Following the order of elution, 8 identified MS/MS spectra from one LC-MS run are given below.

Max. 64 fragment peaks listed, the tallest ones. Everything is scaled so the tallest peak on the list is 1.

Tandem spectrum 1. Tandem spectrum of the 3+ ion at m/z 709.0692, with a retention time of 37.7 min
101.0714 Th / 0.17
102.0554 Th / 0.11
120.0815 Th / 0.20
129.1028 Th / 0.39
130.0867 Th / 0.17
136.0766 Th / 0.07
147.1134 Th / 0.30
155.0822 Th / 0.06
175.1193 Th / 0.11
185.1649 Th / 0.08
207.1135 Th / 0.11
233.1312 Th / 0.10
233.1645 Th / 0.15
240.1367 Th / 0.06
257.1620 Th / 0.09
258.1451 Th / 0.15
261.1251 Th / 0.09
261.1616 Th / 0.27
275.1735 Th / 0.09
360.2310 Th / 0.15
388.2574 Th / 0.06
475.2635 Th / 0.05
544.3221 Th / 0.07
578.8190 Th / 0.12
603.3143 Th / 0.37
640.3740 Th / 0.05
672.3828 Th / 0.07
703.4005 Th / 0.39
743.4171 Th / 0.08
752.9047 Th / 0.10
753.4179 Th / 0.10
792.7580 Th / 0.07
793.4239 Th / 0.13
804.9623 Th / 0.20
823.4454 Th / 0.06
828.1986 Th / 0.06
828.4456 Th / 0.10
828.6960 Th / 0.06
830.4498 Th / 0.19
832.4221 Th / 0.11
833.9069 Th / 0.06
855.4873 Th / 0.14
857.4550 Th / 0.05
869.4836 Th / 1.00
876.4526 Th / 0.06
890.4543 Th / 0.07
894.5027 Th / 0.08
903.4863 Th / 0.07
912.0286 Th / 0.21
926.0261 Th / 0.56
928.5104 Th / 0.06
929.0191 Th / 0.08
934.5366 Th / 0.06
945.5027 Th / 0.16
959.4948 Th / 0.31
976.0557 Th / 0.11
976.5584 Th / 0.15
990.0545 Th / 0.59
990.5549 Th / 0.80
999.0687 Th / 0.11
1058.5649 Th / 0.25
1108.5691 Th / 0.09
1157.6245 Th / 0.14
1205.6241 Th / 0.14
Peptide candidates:
#1 IRLELQQLERLSEELQK (0.90)
Formula: C92H161N27O30 | Monoisotopic mass: 2124.1903 Da | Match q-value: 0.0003 | Precursor neutral mass: 2124.186 Da
Peaks accounted for:
imm. Q: 101.07
imm. E: 102.06
y1-H2O: 129.10
y1-NH3: 130.09
y1: 147.11
y2-H2O: 257.16
y2-NH3: 258.15
y2: 275.17
y3: 388.26
parent-NH3+++: 703.40
b13++: 804.96
y7-H2O: 828.45
b14++: 869.48
b15++: 926.03
y15++: 928.51
y15++ M+1: 929.02
b16++: 990.05
b16++ M+1: 990.55
Probably co-isolated: VIPYLDELTAGAR, charge 2, m/z 709.39; its peaks: y1 175.12, y5 475.26, y8 832.42, y9 945.50, y10 1108.57, y11 1205.62

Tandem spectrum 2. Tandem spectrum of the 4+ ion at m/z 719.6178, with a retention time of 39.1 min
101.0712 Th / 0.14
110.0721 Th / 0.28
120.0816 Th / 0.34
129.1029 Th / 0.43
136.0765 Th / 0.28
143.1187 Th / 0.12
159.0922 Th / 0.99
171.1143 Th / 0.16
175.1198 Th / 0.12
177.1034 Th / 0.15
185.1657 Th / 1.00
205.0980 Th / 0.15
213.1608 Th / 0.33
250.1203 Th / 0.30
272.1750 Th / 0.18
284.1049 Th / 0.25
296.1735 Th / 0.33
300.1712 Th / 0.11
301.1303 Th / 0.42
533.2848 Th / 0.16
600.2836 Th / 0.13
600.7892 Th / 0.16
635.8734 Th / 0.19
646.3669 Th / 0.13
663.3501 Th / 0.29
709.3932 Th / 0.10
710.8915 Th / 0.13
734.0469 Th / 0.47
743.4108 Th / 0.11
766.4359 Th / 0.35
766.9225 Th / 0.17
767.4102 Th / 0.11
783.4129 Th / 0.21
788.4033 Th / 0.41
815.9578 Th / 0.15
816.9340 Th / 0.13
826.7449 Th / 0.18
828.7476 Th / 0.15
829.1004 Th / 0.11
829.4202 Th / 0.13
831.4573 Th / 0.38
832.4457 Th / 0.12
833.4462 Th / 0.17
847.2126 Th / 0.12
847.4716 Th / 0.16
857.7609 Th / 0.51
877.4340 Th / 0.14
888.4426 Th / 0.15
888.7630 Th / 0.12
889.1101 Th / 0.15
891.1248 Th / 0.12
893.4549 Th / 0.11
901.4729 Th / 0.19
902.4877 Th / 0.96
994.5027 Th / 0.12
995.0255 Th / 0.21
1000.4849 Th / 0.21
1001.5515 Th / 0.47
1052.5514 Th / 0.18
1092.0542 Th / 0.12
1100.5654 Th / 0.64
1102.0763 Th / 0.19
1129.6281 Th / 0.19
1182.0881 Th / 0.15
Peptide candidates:
#1 VLWNYPDWHVELGHQVAGQLNFPR (0.99)
Formula: C135H191N37O34 | Monoisotopic mass: 2874.4354 Da | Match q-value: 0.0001 | Precursor neutral mass: 2874.442 Da
Peaks accounted for:
imm. Q: 101.07
imm. H: 110.07
imm. F: 120.08
imm. Y: 136.08
int LG-CO: 143.12
imm. W: 159.09
int LG: 171.11
y1: 175.12
a2: 185.17
b2: 213.16
y2: 272.18
int LW: 300.17
int WN: 301.13
y4: 533.28
y5: 646.37
y17+++: 663.35
y19+++: 734.05
y14++: 783.41
y20+++: 788.40
y7: 831.46
b7: 888.44
y16++: 901.47
y8: 902.49
y17++: 994.50
y9: 1001.55
y19-NH3++: 1092.05
y19++: 1100.57
y10: 1129.63
y20++: 1182.09

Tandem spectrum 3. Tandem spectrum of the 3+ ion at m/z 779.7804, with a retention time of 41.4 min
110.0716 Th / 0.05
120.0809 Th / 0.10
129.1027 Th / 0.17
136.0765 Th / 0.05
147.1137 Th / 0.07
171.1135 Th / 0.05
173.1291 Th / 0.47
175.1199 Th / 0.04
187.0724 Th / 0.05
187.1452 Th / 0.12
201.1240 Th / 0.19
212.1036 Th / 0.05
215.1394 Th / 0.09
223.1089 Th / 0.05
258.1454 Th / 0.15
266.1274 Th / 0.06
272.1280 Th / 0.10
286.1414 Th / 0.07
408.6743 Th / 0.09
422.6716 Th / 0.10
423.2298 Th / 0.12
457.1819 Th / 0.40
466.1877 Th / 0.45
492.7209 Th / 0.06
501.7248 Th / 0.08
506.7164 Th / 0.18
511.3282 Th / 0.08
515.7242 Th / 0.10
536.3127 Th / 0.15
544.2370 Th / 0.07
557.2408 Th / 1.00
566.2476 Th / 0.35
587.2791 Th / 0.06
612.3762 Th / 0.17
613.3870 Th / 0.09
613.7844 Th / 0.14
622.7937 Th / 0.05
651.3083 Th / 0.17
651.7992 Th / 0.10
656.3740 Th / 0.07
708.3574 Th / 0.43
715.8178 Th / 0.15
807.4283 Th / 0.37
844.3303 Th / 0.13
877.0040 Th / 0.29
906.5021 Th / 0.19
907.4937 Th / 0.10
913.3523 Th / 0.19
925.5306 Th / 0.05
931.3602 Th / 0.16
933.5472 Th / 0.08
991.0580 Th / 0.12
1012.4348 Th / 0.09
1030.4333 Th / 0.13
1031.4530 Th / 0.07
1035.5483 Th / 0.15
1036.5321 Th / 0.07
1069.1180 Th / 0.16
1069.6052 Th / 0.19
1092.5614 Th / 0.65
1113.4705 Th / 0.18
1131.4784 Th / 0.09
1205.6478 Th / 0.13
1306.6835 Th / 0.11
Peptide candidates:
#1 SIGVDLPNFVELKVVDTPPGIK (0.90)
Formula: C108H177N25O32 | Monoisotopic mass: 2336.2991 Da | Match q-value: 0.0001 | Precursor neutral mass: 2336.319 Da
Peaks accounted for:
imm. F: 120.08
y1-H2O: 129.10
y1: 147.11
a2: 173.13
b2: 201.12
b3: 258.15
y5: 511.33
y6: 612.38
y16++: 877.00
y9: 925.53
y17++: 933.55
y18++: 991.06
y20++: 1069.12

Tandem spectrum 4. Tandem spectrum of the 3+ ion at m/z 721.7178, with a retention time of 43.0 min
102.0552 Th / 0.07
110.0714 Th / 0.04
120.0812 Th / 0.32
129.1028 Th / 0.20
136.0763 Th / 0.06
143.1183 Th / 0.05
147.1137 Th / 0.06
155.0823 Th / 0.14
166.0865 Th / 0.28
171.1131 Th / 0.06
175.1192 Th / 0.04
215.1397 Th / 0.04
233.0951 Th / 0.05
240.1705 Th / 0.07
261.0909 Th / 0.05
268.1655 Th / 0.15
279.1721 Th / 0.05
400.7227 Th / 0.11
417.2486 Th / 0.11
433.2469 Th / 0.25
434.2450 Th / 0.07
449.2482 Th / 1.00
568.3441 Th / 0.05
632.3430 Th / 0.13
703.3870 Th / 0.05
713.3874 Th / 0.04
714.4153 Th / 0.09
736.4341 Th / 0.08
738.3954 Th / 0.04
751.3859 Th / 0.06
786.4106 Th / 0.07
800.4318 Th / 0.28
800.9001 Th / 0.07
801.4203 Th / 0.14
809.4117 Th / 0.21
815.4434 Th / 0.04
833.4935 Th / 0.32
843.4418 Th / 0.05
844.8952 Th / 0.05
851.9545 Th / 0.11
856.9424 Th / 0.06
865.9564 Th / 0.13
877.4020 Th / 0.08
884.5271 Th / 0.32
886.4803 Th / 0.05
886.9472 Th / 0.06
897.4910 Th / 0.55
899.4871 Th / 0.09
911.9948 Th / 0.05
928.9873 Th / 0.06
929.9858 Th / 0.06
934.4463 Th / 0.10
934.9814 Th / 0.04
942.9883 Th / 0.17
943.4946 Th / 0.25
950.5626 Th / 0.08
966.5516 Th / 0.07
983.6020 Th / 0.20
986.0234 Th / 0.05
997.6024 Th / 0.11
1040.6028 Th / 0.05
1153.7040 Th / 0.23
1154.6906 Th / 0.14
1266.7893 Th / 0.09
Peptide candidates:
#1 EMVTREMGKLTGGLNLPGLF (0.90)
Formula: C95H159N25O28S2 | Monoisotopic mass: 2162.1228 Da | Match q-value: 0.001 | Precursor neutral mass: 2162.132 Da
Peaks accounted for:
a1: 102.06
imm. F: 120.08
y1: 166.09
a2: 233.10
b2: 261.09
int LPG: 268.17
y2: 279.17
y4: 433.25
b15-NH3++: 800.90
b15++: 809.41
b16-H2O++: 856.94
b16++: 865.96
b7: 877.40
b18++: 942.99
b18++ M+1: 943.49
Probably co-isolated: VGLPKFLEVIGLPPAPQM(+15.99)IK, charge 3, m/z 721.76; its peaks: y1 147.11, y5 632.34, y6 703.39, y7 800.43, b8 884.53, y8 897.49, b9 983.60, b11 1153.70, b12 1266.79

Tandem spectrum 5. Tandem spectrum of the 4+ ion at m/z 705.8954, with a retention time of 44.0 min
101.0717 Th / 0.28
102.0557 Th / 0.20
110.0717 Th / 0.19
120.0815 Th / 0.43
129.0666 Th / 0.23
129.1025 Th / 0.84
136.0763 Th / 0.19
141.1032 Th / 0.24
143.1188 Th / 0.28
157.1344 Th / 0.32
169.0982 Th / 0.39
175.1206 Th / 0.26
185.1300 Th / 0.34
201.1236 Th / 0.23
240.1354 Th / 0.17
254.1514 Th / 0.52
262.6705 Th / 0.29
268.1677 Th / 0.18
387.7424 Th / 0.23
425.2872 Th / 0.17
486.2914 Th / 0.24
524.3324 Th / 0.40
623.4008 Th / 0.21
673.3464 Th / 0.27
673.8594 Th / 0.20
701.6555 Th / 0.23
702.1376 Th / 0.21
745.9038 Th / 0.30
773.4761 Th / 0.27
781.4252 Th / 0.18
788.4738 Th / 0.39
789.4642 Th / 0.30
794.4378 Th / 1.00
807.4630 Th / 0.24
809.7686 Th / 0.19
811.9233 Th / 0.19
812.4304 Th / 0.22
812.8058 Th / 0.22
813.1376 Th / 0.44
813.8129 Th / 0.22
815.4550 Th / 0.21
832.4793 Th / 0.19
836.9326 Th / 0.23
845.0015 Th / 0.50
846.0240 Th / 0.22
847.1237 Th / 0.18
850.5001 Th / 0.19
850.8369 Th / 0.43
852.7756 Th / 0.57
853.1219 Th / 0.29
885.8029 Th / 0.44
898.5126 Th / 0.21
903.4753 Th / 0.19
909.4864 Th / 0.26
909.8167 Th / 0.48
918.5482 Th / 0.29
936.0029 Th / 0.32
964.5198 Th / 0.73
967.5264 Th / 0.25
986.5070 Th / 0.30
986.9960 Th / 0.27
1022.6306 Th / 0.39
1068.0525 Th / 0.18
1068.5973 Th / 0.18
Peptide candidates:
#1 GASEGKGVGNQFLEGIRGVDLLVHVLR (0.90)
Formula: C124H206N38O37 | Monoisotopic mass: 2819.5406 Da | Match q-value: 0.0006 | Precursor neutral mass: 2819.552 Da
Peaks accounted for:
a2: 101.07
imm. E: 102.06
imm. H: 110.07
imm. F: 120.08
b2: 129.07
y1: 175.12
y4++: 262.67
y7++: 425.29
y4: 524.33
y5: 623.40
y14++: 788.47
y16++: 918.55
b20++: 986.51

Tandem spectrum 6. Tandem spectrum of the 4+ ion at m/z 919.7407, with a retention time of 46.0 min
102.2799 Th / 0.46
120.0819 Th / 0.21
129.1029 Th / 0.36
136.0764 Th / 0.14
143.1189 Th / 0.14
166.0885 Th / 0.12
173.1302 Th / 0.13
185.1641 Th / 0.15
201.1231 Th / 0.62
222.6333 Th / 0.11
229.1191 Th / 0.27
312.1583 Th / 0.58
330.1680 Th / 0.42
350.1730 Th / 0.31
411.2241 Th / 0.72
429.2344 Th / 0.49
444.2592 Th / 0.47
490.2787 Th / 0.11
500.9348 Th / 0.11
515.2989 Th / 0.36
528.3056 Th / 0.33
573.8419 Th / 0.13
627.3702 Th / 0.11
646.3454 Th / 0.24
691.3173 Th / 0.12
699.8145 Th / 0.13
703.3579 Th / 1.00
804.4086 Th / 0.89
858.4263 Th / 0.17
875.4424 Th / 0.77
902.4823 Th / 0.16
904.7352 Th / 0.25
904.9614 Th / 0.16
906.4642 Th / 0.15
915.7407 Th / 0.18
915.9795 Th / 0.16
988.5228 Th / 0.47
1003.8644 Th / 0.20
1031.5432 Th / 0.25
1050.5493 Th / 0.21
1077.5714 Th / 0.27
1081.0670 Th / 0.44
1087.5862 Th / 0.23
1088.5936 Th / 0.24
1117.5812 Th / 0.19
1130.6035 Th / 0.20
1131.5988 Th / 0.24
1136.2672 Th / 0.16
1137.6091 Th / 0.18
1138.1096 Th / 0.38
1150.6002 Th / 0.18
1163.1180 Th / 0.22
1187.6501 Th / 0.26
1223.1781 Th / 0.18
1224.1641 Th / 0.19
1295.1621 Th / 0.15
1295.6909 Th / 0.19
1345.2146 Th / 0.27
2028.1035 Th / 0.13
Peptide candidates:
#1 DLTVVVEDQETQKLMKEKFDLVVLATGMAPATR (0.99)
Formula: C161H271N41O52S2 | Monoisotopic mass: 3674.9263 Da | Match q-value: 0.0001 | Precursor neutral mass: 3674.934 Da
Peaks accounted for:
imm. F: 120.08
a2: 201.12
y4++: 222.63
b2: 229.12
b3-H2O: 312.16
b3: 330.17
b4-H2O: 411.22
b4: 429.23
y4: 444.26
y5: 515.30
b5: 528.31
b6: 627.37
y6: 646.35
y7: 703.36
y8: 804.41
y9-NH3: 858.43
y9: 875.44
y10: 988.52
y11: 1087.59
y11 M+1: 1088.59
b19++: 1131.60
y32+++: 1187.65
y22++: 1224.16
b22++: 1295.16

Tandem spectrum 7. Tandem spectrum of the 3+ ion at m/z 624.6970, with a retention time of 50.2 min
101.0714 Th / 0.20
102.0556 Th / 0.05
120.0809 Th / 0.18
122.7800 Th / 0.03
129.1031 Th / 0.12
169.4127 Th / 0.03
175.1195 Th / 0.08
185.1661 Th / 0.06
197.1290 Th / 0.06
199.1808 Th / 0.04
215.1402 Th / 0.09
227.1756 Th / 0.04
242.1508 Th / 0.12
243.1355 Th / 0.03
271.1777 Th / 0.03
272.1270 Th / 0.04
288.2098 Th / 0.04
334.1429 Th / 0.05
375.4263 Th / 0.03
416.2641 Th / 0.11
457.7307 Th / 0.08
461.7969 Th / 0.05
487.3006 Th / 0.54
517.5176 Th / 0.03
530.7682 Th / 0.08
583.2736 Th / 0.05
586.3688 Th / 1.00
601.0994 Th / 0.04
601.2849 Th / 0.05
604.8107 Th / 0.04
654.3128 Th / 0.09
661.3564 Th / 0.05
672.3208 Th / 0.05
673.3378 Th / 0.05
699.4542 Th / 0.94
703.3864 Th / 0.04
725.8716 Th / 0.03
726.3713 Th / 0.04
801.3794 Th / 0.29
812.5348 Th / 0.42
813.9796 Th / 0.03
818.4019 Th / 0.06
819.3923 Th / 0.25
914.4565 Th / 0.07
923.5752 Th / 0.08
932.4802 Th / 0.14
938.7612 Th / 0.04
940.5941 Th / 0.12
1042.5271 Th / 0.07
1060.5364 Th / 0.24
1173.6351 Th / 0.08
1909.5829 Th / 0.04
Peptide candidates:
#1 ELDKDAFLQILVAQLR (0.99)
Formula: C85H142N22O25 | Monoisotopic mass: 1871.0516 Da | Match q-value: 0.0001 | Precursor neutral mass: 1871.069 Da
Peaks accounted for:
imm. Q: 101.07
a1: 102.06
imm. F: 120.08
y1: 175.12
int IL-CO: 199.18
a2: 215.14
int IL: 227.18
int LQ: 242.15
b2: 243.14
y2-NH3: 271.18
int DAF: 334.14
y3: 416.26
b8-H2O++: 457.73
y4: 487.30
b9++: 530.77
b5-H2O: 583.27
y5: 586.37
b5: 601.28
b6-H2O: 654.31
b6: 672.32
y6: 699.45
b7-H2O: 801.38
y7: 812.53
b7: 819.39
b8-H2O: 914.46
y8-NH3: 923.58
b8: 932.48
y8: 940.59
b9-H2O: 1042.53
b9: 1060.54
b10: 1173.64

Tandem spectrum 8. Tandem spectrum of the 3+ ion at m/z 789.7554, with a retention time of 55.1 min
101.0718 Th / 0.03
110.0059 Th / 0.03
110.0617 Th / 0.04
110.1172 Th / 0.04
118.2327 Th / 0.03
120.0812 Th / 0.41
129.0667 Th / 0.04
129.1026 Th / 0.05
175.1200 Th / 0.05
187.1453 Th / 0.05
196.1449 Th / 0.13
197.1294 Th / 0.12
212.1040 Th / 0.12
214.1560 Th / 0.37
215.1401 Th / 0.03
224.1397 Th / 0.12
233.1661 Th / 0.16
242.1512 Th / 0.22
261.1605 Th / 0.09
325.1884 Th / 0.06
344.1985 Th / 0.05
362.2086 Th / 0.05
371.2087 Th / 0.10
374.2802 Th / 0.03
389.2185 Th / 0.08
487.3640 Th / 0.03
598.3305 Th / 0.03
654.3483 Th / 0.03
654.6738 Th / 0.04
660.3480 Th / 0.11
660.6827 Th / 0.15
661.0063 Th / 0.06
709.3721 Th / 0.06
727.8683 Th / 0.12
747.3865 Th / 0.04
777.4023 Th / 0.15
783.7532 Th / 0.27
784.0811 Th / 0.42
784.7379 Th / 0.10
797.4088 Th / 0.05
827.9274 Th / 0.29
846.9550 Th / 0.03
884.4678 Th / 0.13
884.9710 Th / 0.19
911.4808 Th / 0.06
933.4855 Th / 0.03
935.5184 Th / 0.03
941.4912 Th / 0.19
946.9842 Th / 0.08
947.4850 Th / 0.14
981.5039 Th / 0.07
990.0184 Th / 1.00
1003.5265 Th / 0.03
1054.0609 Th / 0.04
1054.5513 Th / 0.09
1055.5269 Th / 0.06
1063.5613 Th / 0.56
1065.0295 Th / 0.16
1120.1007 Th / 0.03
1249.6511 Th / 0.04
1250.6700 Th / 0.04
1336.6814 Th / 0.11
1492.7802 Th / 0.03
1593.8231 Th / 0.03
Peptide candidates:
#1 QIFPNLTVMENLLMGAYTRR (0.90)
Formula: C105H171N29O29S2 | Monoisotopic mass: 2366.2239 Da | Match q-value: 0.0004 | Precursor neutral mass: 2366.244 Da
Peaks accounted for:
a1: 101.07
imm. F: 120.08
int GA: 129.07
y1: 175.12
int LT-CO: 187.15
int LT-H2O: 197.13
int PN: 212.10
a2: 214.16
int LT: 215.14
b2-H2O: 224.14
int IF-CO: 233.17
b2: 242.15
int IF: 261.16
int PNL: 325.19
b3-H2O: 371.21
b3: 389.22
y17+++: 660.35
y17+++ M+1: 660.68
y18+++: 709.37
y12++: 727.87
y13++: 777.40
parent-H2O+++: 783.75
parent-NH3+++: 784.08
y14++: 827.93
y15++: 884.47
y15++ M+1: 884.97
y16++: 941.49
y17-NH3++: 981.50
y17++: 990.02
y18-H2O++: 1054.55
y18++: 1063.56
y19++: 1120.10

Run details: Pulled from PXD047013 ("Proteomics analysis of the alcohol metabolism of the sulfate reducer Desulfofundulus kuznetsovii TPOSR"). The origin of the sample is Desulfofundulus sp. TPOSR. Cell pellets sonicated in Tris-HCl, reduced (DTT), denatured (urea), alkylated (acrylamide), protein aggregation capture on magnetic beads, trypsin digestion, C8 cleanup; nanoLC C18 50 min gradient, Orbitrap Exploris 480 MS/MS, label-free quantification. The sample: strain: TPOSR (DSM 110707); genome: GCF_011393055.1; material: cells; treatment: lactate (20 mM) as electron donor; time: mid-exponential phase. Proteins were cut into peptides with trypsin. The peptide ions were fragmented by HCD; the mass spectrometer was Orbitrap Exploris 480.